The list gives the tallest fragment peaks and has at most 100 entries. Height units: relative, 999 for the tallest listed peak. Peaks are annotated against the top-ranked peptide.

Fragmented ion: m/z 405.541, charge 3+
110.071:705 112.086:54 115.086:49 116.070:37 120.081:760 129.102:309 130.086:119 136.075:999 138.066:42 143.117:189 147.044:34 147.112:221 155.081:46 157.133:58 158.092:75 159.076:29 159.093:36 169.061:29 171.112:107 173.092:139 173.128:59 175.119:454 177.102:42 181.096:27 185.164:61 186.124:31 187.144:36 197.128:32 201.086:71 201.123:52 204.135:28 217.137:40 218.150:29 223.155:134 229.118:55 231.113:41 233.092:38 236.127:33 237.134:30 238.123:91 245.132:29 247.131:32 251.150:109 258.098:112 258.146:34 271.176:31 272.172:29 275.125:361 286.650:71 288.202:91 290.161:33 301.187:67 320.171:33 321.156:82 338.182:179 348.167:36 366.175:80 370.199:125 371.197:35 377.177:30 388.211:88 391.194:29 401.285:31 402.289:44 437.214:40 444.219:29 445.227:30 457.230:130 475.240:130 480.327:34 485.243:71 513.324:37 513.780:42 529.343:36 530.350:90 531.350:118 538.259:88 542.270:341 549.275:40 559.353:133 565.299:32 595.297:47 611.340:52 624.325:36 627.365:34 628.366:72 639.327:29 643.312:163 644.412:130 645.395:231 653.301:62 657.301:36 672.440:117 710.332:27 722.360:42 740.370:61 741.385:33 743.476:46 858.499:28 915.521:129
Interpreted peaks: 110.07 is H immonium, 112.09 is R-NH3 immonium, 120.08 is F immonium, 136.08 is Y immonium, 138.07 is b2++, 158.09 is y1-NH3, 159.08 is int. TG, 173.13 is int. IS-CO, 175.12 is y1, 201.12 is int. IS, 223.16 is int. HI-CO, 229.12 is b4-H2O++, 238.12 is b4++, 247.13 is a2, 251.15 is int. HI, 275.13 is b2, 286.65 is b5++, 320.17 is y2-H2O, 321.16 is y2-NH3, 338.18 is y2, 370.20 is b3-H2O, 388.21 is b3, 457.23 is b4-H2O, 475.24 is b4, 542.27 is y4, 643.31 is y5, 722.36 is y6-H2O, 740.37 is y6
Candidate peptides:
1) HHISPTGFYR (confidence 99%)
Chemical formula: C56H79N17O14
Intensity explained: 55%
Bonds covered: 7 of 9
Residues the ladder does not order: G7-F8
Another precursor seems to contribute: VAEGDVIRVEK, 3+, precursor 405.56. Ions: 147.11 is y1, 171.11 is b2, 644.41 is y5, 743.48 is y6, 858.50 is y7, 915.52 is y8

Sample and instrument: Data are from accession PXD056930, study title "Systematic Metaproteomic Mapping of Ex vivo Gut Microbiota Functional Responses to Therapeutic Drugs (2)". Recorded for this sample: organism: human gut metagenome; material: feces (ex vivo cultured gut microbiota). Digestion was done with trypsin. The instrument in this experiment was Orbitrap Exploris 480; ions were fragmented by HCD.